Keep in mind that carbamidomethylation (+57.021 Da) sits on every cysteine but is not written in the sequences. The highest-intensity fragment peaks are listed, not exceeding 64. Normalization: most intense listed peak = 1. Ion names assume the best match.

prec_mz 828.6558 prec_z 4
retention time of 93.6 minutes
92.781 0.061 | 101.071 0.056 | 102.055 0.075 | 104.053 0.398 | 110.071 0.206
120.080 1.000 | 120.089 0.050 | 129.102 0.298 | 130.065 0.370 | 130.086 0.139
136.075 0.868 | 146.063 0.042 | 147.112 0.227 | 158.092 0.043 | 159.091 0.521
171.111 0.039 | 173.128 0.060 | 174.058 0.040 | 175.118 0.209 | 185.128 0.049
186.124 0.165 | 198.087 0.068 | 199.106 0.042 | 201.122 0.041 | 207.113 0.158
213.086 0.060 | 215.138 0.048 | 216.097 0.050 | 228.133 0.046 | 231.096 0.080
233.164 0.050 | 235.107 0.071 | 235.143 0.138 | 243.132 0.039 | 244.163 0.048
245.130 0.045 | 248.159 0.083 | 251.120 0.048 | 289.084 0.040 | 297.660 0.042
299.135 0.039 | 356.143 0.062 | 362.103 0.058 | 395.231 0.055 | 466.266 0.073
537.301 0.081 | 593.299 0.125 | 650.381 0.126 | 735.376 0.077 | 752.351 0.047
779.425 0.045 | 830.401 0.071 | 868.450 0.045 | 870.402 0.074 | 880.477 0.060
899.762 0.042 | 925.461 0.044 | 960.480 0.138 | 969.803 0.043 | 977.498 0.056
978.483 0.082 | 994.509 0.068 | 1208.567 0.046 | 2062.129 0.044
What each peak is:
102.055,imm E
104.053,imm M
120.080,imm F
129.102,y1-H2O
130.086,y1-NH3
136.075,imm Y
147.112,y1
173.128,int. LS-CO
185.128,int. LA
186.124,int. GK
198.087,int. NT-H2O
201.122,int. LS
207.113,a2
213.086,int. TE-H2O
215.138,int. TL
216.097,int. NT
231.096,int. TE
235.107,b2
243.132,int. EL
248.159,y2
395.231,y3
466.266,y4
537.301,y5
650.381,y6
779.425,y7
880.477,y8
925.461,y16 2+
977.498,y9-NH3
994.509,y9
Top candidate: YAGKDGYNYTLSKTEFLSFMNTELAAFTK isolated at M+1
Estimated probability: 85%
Modified residues: none; Formula: C152H224N34O47S; Intensity explained: 59%; From protein: Protein S100-A11 (S100A11, P31949); Protein positions: 24-52; Protein's organism: Homo sapiens; Precursor neutral mass: 3310.594 Da (M+1 peak)

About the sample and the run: Source organism: Homo sapiens. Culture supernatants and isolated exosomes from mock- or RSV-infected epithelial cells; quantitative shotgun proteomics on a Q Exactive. Protein digestion was performed with trypsin. Dissociation method: HCD.